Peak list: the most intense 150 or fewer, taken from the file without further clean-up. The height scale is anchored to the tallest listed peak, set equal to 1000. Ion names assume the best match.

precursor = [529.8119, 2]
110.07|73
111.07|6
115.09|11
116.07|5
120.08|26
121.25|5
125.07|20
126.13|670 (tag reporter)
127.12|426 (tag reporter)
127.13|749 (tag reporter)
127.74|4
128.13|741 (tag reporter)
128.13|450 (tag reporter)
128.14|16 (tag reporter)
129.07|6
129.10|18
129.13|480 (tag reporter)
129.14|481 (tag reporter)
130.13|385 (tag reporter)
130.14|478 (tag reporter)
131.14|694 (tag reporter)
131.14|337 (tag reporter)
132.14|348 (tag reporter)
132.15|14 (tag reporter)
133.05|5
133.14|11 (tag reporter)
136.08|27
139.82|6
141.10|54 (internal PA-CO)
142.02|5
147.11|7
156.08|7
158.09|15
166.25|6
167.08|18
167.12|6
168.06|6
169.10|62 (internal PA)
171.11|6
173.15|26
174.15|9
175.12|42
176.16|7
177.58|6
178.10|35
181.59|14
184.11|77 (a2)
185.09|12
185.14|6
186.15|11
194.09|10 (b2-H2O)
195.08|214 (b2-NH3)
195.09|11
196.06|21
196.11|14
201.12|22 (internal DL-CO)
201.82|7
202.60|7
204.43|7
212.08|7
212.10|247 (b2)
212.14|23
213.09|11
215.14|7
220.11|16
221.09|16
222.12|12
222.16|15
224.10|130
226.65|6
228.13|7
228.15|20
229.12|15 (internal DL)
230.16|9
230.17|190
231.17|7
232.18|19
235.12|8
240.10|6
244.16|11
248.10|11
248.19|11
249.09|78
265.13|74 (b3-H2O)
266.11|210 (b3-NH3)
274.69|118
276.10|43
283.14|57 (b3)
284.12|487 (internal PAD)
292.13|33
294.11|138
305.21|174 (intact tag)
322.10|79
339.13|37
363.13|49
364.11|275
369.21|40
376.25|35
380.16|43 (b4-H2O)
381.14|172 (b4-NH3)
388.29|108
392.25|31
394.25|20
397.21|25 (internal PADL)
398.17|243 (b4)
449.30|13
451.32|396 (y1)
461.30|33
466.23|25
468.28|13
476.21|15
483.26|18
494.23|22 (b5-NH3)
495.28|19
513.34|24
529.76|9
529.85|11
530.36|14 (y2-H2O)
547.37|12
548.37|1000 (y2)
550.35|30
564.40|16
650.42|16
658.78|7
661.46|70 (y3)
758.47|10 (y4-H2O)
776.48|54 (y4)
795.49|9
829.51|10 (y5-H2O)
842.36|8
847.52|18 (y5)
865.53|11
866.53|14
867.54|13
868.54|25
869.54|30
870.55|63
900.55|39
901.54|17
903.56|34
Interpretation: NPADLPK[+304.2071] [confident]
Modified residues: a TMTpro tag on K7
Calculated monoisotopic mass: 1057.6092 Da
Error: -0.0 ppm
Backbone bonds with an ion: 5 of 6
Neutral mass: 1057.609 Da

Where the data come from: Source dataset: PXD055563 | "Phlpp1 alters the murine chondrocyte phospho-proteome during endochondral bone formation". This one is from Mus musculus. Sample conditions: material: chondrocytes; extract: total protein (unenriched); fraction: 03. Enzyme used for proteolysis: trypsin. Run on Orbitrap Fusion Lumos.